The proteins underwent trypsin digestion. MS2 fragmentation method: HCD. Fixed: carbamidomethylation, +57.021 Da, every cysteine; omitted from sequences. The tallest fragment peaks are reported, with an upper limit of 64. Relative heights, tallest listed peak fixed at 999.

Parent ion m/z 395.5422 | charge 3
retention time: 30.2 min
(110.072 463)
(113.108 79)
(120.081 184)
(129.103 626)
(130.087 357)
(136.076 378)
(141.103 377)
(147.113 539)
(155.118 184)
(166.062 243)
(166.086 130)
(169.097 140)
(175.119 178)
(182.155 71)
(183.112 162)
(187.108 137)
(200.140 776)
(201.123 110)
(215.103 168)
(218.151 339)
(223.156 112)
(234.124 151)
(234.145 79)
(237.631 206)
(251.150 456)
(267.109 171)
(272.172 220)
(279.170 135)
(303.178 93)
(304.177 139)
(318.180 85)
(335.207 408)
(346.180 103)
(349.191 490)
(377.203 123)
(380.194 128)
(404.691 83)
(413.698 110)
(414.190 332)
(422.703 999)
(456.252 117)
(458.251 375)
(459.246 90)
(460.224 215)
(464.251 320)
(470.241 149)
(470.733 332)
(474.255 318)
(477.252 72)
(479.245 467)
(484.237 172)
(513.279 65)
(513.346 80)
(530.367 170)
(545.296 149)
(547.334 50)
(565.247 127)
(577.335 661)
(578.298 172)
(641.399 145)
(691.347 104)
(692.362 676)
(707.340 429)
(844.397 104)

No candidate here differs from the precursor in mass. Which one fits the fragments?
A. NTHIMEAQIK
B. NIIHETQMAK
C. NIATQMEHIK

Answer: B (NIIHETQMAK).

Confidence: very strong
Identified fragments: {"imm. H": 110.07, "y1-H2O": 129.10, "y1-NH3": 130.09, "y1": 147.11, "a2": 200.14, "y2-NH3": 201.12, "y2": 218.15, "internal IH-CO": 223.16, "internal IH": 251.15, "internal HE": 267.11, "y3": 349.19, "internal IHE": 380.19, "y7-H2O^2+": 413.70, "y7-NH3^2+": 414.19, "y7^2+": 422.70, "y4-NH3": 460.22, "y8-H2O^2+": 470.24, "y8-NH3^2+": 470.73, "y4": 477.25, "y8^2+": 479.25, "b8^2+": 484.24, "y5": 578.30, "b6-NH3": 691.35, "y6": 707.34, "y7": 844.40}